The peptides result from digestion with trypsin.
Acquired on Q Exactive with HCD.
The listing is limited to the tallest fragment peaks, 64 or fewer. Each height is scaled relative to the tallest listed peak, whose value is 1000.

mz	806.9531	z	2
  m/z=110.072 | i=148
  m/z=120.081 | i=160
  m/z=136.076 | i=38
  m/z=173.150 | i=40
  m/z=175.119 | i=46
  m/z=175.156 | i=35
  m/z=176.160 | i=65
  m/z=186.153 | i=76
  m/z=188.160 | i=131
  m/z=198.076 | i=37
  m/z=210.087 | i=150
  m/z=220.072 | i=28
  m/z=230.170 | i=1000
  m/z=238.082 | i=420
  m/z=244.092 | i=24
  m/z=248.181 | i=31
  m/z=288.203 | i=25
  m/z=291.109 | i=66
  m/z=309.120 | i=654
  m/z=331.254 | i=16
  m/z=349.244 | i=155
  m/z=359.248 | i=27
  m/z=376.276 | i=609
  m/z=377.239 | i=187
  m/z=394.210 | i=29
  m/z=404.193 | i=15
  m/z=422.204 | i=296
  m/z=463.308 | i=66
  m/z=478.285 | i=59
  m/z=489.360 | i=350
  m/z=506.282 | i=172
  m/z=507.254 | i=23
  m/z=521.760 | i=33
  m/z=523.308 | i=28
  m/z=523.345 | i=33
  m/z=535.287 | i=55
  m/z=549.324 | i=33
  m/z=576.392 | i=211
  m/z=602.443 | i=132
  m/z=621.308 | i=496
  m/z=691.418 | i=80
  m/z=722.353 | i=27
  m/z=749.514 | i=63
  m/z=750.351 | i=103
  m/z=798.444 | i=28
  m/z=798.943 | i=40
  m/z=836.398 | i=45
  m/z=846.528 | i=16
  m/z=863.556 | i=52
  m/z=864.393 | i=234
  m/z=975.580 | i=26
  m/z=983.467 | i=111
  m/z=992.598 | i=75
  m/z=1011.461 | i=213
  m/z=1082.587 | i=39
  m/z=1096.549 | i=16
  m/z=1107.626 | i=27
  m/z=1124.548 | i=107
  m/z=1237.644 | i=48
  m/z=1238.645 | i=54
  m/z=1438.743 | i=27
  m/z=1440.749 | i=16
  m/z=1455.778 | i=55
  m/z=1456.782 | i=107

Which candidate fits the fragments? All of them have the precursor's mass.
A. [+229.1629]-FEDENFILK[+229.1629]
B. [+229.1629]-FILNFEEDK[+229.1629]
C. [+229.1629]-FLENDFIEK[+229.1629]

Option A: [+229.1629]-FEDENFILK[+229.1629]. Compare the matched b and y ions: 14 for A, 3 for B and 3 for C.

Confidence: confident, 99%
Explained peaks: 120.081 (immonium F), 230.170 (whole tag), 244.092 (internal-EN), 349.244 (a1), 359.248 (y1-NH3), 376.276 (y1), 377.239 (b1), 478.285 (a2), 489.360 (y2), 506.282 (b2), 602.443 (y3), 621.308 (b3), 722.353 (a4), 749.514 (y4), 750.351 (b4), 798.444 (precursor-NH3^2), 798.943 (precursor-NH3^2 isotope), 836.398 (a5), 846.528 (y5-NH3), 863.556 (y5), 864.393 (b5), 975.580 (y6-NH3), 983.467 (a6), 992.598 (y6), 1011.461 (b6), 1096.549 (a7), 1107.626 (y7), 1124.548 (b7)